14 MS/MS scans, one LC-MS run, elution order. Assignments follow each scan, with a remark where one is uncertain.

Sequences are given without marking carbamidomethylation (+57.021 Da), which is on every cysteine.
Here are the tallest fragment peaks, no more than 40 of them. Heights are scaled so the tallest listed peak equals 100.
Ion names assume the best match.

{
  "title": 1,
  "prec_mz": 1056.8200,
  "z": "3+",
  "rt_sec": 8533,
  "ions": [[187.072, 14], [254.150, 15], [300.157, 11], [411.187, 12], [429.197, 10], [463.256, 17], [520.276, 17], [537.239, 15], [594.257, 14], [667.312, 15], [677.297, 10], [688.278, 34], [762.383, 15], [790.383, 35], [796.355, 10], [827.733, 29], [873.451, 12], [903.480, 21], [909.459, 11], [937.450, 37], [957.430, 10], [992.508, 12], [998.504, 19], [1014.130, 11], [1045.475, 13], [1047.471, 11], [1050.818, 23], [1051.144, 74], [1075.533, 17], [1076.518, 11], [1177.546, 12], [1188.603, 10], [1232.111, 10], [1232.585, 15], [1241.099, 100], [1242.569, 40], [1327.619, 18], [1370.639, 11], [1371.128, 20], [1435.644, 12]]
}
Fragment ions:
903.480	y8
1075.533	y10 +GD
1188.603	y11 +L
998.504	y17²⁺
1241.099	y22²⁺
1370.639	y25²⁺ +SGD
187.072	b2 +EG
300.157	b3 +I
429.197	b4 +E
688.278	b7 +SGD
1047.471	b19²⁺
1232.585	y22-NH3²⁺
411.187	b4-H2O
1050.818	p-H2O³⁺
1051.144	p-NH3³⁺
Interpretation: EGIESGDPGTDDGRFYFHLGDAMQRVGNK (probable, 90%)
Mods: none
Chemical formula: C135H202N40O47S

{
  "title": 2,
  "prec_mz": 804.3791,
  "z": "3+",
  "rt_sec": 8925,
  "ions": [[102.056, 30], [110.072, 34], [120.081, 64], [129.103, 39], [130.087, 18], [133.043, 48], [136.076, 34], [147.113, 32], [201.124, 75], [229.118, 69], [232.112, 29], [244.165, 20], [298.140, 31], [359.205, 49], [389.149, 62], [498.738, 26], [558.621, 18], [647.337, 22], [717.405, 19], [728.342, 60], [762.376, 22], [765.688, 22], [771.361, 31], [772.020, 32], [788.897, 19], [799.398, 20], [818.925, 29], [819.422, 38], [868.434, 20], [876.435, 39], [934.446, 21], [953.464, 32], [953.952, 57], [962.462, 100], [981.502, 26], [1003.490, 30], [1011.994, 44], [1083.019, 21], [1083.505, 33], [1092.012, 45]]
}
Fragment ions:
717.405	y6
359.205	y6²⁺
762.376	y12²⁺
818.925	y13²⁺ +I
876.435	y14²⁺ +D
962.462	y16²⁺ +GD
1011.994	y17²⁺ +V
1092.012	y18²⁺ +C
728.342	y18³⁺
771.361	y19³⁺ +E
229.118	b2 +VE
389.149	b3 +C
953.464	y16-H2O²⁺
953.952	y16-NH3²⁺
1003.490	y17-NH3²⁺
1083.505	y18-NH3²⁺
201.124	a2
102.056	E immonium
120.081	F immonium
133.043	C(cam) immonium
819.422	y13²⁺ isotope
Interpretation: VECVGDDIAWMRFDSEGRLR (probable, 90%)
Mods: only the fixed ones
Chemical formula: C102H159N31O33S2

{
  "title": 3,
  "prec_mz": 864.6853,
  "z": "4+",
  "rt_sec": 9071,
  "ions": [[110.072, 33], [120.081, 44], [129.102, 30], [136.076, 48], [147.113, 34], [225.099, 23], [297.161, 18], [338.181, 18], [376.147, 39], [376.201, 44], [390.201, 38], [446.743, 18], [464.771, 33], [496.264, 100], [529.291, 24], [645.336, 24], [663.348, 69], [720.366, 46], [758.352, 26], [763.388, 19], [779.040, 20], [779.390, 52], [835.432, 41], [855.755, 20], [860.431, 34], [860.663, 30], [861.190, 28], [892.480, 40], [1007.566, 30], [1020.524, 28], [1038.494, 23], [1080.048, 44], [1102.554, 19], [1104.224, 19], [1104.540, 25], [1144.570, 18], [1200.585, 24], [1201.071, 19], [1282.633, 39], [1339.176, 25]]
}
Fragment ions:
147.113	y1 +K
464.771	y7²⁺
529.291	y8²⁺ +E
1080.048	y18²⁺
720.366	y18³⁺
1144.570	y19²⁺ +E
763.388	y19³⁺
1282.633	y21²⁺ +FE
1339.176	y22²⁺ +L
496.264	b5
297.161	b6²⁺ +P
779.390	b7 +W
390.201	b7²⁺
892.480	b8 +L
446.743	b8²⁺
129.102	y1-H2O
1200.585	y20-NH3²⁺
860.431	p-NH3⁴⁺
120.081	F immonium
Interpretation: RGAPNPWLFEEPEETRGLGFDEIRQQQQK (probable, 90%)
Mods: none
Chemical formula: C152H231N45O48

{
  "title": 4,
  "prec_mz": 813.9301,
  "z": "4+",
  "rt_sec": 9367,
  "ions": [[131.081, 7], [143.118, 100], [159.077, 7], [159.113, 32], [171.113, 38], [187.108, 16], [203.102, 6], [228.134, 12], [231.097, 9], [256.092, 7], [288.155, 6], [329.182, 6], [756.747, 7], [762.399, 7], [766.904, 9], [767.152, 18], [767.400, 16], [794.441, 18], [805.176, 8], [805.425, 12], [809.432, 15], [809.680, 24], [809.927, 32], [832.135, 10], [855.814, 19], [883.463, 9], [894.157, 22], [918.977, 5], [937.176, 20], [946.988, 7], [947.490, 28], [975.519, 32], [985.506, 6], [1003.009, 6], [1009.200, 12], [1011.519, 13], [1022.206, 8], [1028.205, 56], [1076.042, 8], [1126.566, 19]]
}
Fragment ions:
756.747	y19³⁺
794.441	y20³⁺ +I
832.135	y21³⁺ +I
855.814	y22³⁺ +A
894.157	y23³⁺ +D
937.176	y24³⁺ +E
975.519	y25³⁺ +D
1009.200	y26³⁺ +T
1028.205	y27³⁺ +G
171.113	b2 +GL
228.134	b3 +G
329.182	b4 +T
143.118	a2
809.432	p-H2O⁴⁺
809.680	p-NH3⁴⁺
131.081	int. GT-CO
159.077	int. GT
159.113	int. SV-CO
187.108	int. SV
809.927	p-NH3⁴⁺ isotope
Interpretation: GLGTDEDAIISVLAYRNTAQRQEIRTAYK (probable, 90%)
Mods: none
Chemical formula: C140H230N42O47

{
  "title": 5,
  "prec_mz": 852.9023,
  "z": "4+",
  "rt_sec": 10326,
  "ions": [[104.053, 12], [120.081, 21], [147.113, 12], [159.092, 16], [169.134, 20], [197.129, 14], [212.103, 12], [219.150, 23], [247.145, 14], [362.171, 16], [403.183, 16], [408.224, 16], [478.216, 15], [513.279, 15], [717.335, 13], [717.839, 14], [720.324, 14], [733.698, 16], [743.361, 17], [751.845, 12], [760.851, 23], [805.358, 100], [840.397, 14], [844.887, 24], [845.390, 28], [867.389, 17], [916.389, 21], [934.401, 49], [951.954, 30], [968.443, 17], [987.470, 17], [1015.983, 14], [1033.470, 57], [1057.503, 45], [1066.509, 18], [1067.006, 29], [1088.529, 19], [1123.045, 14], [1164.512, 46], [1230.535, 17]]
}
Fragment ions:
147.113	y1 +K
478.216	y4 +SED
805.358	y7 +PTE
403.183	y7²⁺
934.401	y8 +E
1033.470	y9 +V
1164.512	y10 +M
513.279	b4
1088.529	b9
717.335	b12²⁺ +PTM(ox)
760.851	b13²⁺ +S
951.954	b16²⁺ +WPV
987.470	b17²⁺ +A
1015.983	b18²⁺ +G
1066.509	b19²⁺ +T
1123.045	b20²⁺ +L
916.389	y8-H2O
751.845	b13-H2O²⁺
844.887	b14-H2O²⁺
1057.503	b19-H2O²⁺
169.134	int. PV-CO
197.129	int. PV
104.053	M immonium
120.081	F immonium
159.092	W immonium
717.839	b12²⁺ isotope
845.390	b14-H2O²⁺ isotope
1067.006	b19²⁺ isotope
Interpretation: RLQDYGFHAPTM(ox)SWPVAGTLMVEPTESEDK (probable, 90%)
Mods: oxidation on M12
Chemical formula: C150H226N38O49S2

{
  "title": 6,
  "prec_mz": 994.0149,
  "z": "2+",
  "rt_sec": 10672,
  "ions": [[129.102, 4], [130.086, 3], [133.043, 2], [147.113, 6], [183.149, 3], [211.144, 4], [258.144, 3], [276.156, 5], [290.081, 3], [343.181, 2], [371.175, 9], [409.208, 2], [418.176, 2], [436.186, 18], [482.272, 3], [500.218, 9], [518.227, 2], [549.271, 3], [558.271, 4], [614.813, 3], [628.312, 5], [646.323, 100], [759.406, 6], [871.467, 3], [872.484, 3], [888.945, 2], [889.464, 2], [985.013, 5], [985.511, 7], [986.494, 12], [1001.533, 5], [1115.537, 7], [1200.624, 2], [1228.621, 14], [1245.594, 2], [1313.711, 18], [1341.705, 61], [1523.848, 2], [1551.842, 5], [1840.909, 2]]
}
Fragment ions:
147.113	y1 +K
276.156	y2 +E
436.186	y3 +C
549.271	y4 +L
646.323	y5 +P
759.406	y6 +I
872.484	y7 +L
1001.533	y8 +E
1245.594	y10 +ED
888.945	y14²⁺
211.144	b2 +LP
482.272	b4 +RD
871.467	b7 +LFE
986.494	b8 +D
1115.537	b9 +E
558.271	b9²⁺
1228.621	b10 +L
614.813	b10²⁺
1341.705	b11 +I
1551.842	b13 +PL
1840.909	b15 +CE
129.102	y1-H2O
130.086	y1-NH3
258.144	y2-H2O
418.176	y3-H2O
628.312	y5-H2O
183.149	a2
1200.624	a10
1313.711	a11
1523.848	a13
985.013	p-H2O²⁺
290.081	int. CE
371.175	int. PLC
500.218	int. PLCE
133.043	C(cam) immonium
985.511	p-H2O²⁺ isotope
Interpretation: LPRDLFEDELIPLCEK (secure, 99%)
Mods: only the fixed ones
Chemical formula: C89H143N21O28S

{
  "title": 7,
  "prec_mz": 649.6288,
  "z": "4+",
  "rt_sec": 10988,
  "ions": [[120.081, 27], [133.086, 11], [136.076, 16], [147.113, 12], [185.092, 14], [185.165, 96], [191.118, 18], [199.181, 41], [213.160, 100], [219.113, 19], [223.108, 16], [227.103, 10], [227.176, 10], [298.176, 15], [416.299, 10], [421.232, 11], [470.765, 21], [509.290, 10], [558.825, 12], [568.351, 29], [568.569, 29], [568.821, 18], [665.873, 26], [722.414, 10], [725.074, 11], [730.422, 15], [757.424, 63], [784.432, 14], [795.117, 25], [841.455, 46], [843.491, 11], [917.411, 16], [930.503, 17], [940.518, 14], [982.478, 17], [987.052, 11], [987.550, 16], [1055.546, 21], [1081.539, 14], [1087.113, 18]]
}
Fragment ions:
147.113	y1 +K
568.351	y5
784.432	y7 +SE
841.455	y8 +G
421.232	y8²⁺
940.518	y9 +V
470.765	y9²⁺
1055.546	y10 +D
930.503	y17²⁺
987.052	y18²⁺ +I
1087.113	y20²⁺ +SL
725.074	y20³⁺
757.424	y21³⁺ +P
795.117	y22³⁺ +L
213.160	b2 +LV
298.176	y3-NH3
185.165	a2
185.092	int. PS
199.181	int. LI-CO
227.103	int. EP
227.176	int. LI
136.076	Y immonium
987.550	y18²⁺ isotope
Interpretation: LVLPSLISSRIYVVDVGSEPRAPK (probable, 90%)
Mods: none
Chemical formula: C118H199N31O34

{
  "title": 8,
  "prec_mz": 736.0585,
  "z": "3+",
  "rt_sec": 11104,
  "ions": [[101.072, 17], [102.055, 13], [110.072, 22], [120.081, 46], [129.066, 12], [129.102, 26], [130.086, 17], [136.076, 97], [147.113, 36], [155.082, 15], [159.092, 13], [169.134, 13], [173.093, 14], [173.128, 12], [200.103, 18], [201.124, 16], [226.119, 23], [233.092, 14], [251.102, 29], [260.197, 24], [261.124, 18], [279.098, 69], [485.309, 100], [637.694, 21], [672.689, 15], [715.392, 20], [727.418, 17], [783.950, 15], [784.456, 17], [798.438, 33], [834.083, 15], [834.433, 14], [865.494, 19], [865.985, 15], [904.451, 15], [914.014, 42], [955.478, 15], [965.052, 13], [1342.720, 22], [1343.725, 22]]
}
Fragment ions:
147.113	y1 +K
260.197	y2 +L
485.309	y4 +PQ
798.438	y7 +PTD
727.418	y12²⁺
783.950	y13²⁺ +I
865.494	y14²⁺ +Y
914.014	y15²⁺ +P
279.098	b2 +YD
129.102	y1-H2O
130.086	y1-NH3
251.102	a2
173.128	int. SL-CO
201.124	int. SL
226.119	int. PQ
261.124	int. PY
101.072	Q immonium
136.076	Y immonium
159.092	W immonium
784.456	y13²⁺ isotope
Interpretation: YDTPYIIWRSLPTDPQLK (secure, 99%)
Mods: none
Chemical formula: C104H156N24O29

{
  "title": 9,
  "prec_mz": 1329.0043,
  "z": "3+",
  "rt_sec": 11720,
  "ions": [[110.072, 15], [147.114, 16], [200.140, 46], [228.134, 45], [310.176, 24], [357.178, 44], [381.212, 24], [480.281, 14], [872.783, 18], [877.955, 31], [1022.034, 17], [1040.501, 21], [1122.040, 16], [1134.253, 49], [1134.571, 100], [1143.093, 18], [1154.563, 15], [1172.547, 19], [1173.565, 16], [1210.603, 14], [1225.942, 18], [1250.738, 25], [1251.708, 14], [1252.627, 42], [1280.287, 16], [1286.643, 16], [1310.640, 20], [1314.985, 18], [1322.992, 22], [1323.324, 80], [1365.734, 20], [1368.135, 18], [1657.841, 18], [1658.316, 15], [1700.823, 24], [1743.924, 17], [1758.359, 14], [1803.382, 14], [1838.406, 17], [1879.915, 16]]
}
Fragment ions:
147.114	y1 +K
310.176	y2 +Y
381.212	y3 +A
480.281	y4 +V
1250.738	y11
1365.734	y12 +D
1022.034	y17²⁺
1143.093	y19²⁺ +EL
1758.359	y30²⁺
228.134	b2 +NI
357.178	b3 +E
1700.823	b15
1040.501	b18²⁺ +ELH
1122.040	b19²⁺ +Y
1172.547	b20²⁺ +T
1310.640	b22²⁺ +YL
1368.135	b23²⁺ +D
1838.406	b32²⁺
1134.571	y19-NH3²⁺
200.140	a2
1322.992	p-H2O³⁺
1323.324	p-NH3³⁺
110.072	H immonium
Interpretation: NIEIDSPYEISRAPDELHYTYLDTFGRPVIVAYK (probable, 90%)
Mods: none
Chemical formula: C183H274N44O56

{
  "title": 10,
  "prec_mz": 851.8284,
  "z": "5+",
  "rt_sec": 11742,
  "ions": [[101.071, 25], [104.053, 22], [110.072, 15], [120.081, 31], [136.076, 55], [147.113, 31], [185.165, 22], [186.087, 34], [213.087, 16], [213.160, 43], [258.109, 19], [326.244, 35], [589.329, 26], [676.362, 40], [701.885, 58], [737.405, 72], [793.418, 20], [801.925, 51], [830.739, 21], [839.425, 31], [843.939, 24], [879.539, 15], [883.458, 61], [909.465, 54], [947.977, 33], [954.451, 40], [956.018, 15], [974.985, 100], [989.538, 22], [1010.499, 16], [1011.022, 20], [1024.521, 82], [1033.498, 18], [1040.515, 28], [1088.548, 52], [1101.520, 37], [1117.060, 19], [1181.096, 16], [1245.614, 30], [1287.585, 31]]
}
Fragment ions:
147.113	y1 +K
989.538	y8
701.885	y13²⁺
737.405	y14²⁺ +A
801.925	y15²⁺ +E
883.458	y16²⁺ +Y
947.977	y17²⁺ +E
1040.515	y19²⁺ +GQ
1245.614	b11
793.418	b14²⁺ +RLA
843.939	b15²⁺ +T
909.465	b16²⁺ +M
974.985	b17²⁺ +M
1024.521	b18²⁺ +V
1088.548	b19²⁺ +Q
1117.060	b20²⁺ +G
1181.096	b21²⁺ +Q
830.739	b22³⁺ +E
185.165	int. VI-CO
186.087	int. QG
213.160	int. VI
258.109	int. QE
101.071	Q immonium
104.053	M immonium
110.072	H immonium
120.081	F immonium
136.076	Y immonium
Interpretation: IDLFEREEVGGRLATMMVQGQEYEAGGSVIHPLNLHMK (probable, 90%)
Mods: none
Chemical formula: C185H296N52O57S3

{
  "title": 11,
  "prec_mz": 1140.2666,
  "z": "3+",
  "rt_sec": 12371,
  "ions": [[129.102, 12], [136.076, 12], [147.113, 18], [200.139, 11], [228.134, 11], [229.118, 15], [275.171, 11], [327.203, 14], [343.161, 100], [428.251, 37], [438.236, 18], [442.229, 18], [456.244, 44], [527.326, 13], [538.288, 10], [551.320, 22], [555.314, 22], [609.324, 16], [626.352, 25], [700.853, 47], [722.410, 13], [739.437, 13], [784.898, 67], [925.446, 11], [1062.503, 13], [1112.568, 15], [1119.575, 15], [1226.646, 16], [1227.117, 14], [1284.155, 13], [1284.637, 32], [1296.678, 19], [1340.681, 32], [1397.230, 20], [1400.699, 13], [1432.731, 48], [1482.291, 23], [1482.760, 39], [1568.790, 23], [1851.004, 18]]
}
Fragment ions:
147.113	y1 +K
275.171	y2 +Q
438.236	y3 +Y
551.320	y4 +I
925.446	y7 +QMD
1062.503	y8 +H
1400.699	y11 +PLQ
700.853	y11²⁺
1568.790	y13 +PA
784.898	y13²⁺
1340.681	y23²⁺
1397.230	y24²⁺ +I
1432.731	y25²⁺ +A
1482.291	y26²⁺ +V
229.118	b2 +LD
343.161	b3 +N
456.244	b4 +L
555.314	b5 +V
626.352	b6 +A
739.437	b7 +I
1851.004	b17
129.102	y1-H2O
538.288	b5-NH3
609.324	b6-NH3
722.410	b7-NH3
1482.760	b27-NH3²⁺
428.251	a4
200.139	int. NL-CO
228.134	int. NL
327.203	int. NLV
442.229	int. DNLV
136.076	Y immonium
Interpretation: LDNLVAILDINRLGQSDPAPLQHQMDIYQK (secure, 99%)
Mods: none
Chemical formula: C150H244N42O47S

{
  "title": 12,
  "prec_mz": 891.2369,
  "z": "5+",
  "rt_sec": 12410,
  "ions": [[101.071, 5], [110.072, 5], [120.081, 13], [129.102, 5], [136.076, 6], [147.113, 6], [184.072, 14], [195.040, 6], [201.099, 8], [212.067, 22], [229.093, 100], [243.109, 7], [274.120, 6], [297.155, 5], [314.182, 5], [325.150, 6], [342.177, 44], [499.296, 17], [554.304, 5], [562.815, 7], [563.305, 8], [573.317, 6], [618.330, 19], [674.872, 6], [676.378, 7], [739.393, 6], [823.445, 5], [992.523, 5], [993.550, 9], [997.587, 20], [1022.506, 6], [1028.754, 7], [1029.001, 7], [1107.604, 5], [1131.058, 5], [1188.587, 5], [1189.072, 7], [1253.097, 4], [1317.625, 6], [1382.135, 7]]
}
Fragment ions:
147.113	y1 +K
573.317	y5
997.587	y9
499.296	y9²⁺
1131.058	y19²⁺
1253.097	y21²⁺ +ED
1317.625	y22²⁺ +E
1382.135	y23²⁺ +E
229.093	b2 +NN
342.177	b3 +I
129.102	y1-H2O
212.067	b2-NH3
325.150	b3-NH3
201.099	a2
314.182	a3
243.109	int. NQ
101.071	Q immonium
110.072	H immonium
120.081	F immonium
Interpretation: NNIPASGLHLFGINQLEEEDMM(ox)TNQRDEELPTLLHFAAK (uncertain, 50%); NNIPASGLHLFGINQLEEEDM(ox)MTNQRDEELPTLLHFAAK (outside chance, 35%)

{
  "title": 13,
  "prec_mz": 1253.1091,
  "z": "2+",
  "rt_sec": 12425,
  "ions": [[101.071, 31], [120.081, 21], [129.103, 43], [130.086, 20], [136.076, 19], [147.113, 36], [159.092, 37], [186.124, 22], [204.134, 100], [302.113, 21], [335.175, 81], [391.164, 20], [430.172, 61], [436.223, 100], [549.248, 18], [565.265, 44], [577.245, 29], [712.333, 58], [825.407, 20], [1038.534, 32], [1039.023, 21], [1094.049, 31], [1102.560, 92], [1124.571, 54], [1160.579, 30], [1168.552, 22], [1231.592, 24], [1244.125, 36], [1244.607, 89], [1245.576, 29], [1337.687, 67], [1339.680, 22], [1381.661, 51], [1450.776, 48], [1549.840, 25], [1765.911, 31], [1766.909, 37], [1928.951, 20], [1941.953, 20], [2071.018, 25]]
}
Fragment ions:
147.113	y1 +K
204.134	y2 +G
335.175	y3 +M
436.223	y4 +T
565.265	y5 +E
712.333	y6 +F
825.407	y7 +L
1124.571	y10 +PTT
1337.687	y12 +GR
1450.776	y13 +L
1549.840	y14 +V
1765.911	y16 +SE
1928.951	y17 +Y
1038.534	y18²⁺ +F
1102.560	y19²⁺ +Q
302.113	b2 +WD
430.172	b3 +Q
577.245	b4 +F
1381.661	b11
129.103	y1-H2O
130.086	y1-NH3
186.124	y2-H2O
1094.049	y19-NH3²⁺
549.248	a4
1244.125	p-H2O²⁺
1244.607	p-NH3²⁺
391.164	int. DQF
101.071	Q immonium
120.081	F immonium
136.076	Y immonium
159.092	W immonium
1766.909	y16 isotope
Interpretation: WDQFYSEVLGRPTTLFETMGK (secure, 99%)
Mods: none
Chemical formula: C115H169N27O34S

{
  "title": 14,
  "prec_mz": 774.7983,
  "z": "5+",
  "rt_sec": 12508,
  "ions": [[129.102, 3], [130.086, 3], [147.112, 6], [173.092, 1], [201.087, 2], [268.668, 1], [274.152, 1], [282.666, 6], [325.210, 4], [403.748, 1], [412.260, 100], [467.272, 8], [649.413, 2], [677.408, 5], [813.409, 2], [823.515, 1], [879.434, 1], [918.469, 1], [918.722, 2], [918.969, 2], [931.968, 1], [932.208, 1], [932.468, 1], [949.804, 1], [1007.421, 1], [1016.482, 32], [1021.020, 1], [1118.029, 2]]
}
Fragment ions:
147.112	y1 +K
823.515	y7
412.260	y7²⁺
201.087	b2 +AE
1007.421	b8
1118.029	b19²⁺
1016.482	b26³⁺
129.102	y1-H2O
130.086	y1-NH3
403.748	y7-NH3²⁺
173.092	a2
467.272	int. PRVN
677.408	int. PRVNPL
Interpretation: AELDRFCDAMISIRQEIADIEEGRIDPRVNPLK (uncertain, 60%)

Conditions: Sampled organism(s): Homo sapiens. Conditions of this sample: method: Q Exactive, LC-MS/MS. The protein sample was treated with trypsin for digestion. The fragments were produced by HCD.